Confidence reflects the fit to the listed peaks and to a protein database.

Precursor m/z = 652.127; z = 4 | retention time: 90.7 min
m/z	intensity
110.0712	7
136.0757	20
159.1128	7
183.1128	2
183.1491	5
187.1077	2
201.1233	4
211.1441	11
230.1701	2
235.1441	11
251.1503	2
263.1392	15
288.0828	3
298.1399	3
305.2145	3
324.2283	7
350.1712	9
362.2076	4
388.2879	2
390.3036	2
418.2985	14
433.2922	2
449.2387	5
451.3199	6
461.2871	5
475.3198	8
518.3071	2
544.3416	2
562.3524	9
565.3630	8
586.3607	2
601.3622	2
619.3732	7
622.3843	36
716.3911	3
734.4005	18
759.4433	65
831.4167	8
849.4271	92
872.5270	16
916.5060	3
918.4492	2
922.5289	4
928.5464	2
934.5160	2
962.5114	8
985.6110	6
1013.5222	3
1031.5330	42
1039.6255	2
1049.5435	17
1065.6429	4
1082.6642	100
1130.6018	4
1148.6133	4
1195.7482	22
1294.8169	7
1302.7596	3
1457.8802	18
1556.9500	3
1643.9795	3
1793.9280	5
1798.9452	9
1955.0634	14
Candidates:
- [TMTpro]-LGSGDDISVYVIPLIHGNK[TMTpro]: 99%
Molecular formula: C106[13C]14H195N25[15N]4O34 | Matched intensity: 92% | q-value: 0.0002 | Taxon: Rattus norvegicus | Measured neutral mass: 2604.479 Da | Order not fixed by the main ion series: none
Peak labels:
110.07,imm. H
136.08,imm. Y
159.11,internal SV-CO
183.11,internal IS-H2O
183.15,internal IP-CO
187.11,internal SV
201.12,internal IS
211.14,internal IP
235.14,internal VY-CO
251.15,internal IH
263.14,internal VY
288.08,internal GDD
305.21,whole tag
324.23,internal IPL
350.17,internal SVY
362.21,internal VYV
390.30,a1
418.30,b1
449.24,internal SVYV
451.32,y1
461.29,internal PLIH
475.32,b2
518.31,internal PLIHG
544.34,b3-H2O
562.35,b3
565.36,y2
586.36,y13(3+)
601.36,b4-H2O
619.37,b4
622.38,y3
716.39,b5-H2O
734.40,b5
759.44,y4
831.42,b6-H2O
849.43,b6
872.53,y5
934.52,a7
962.51,b7
985.61,y6
1031.53,b8-H2O
1049.54,b8
1065.64,y7-NH3
1082.66,y7
1130.60,b9-H2O
1148.61,b9
1195.75,y8
1294.82,y9
1457.88,y10
1556.95,y11
1643.98,y12

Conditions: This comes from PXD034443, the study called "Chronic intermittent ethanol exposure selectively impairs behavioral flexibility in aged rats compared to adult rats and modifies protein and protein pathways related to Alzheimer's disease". The origin of the sample is Rattus norvegicus. The sample: material: hippocampus; time: young adult (8 weeks old at start); tmt mix: ethanol gavage and water gavage rats; fraction: 14. Proteolysis: trypsin. Instrument used: Q Exactive HF.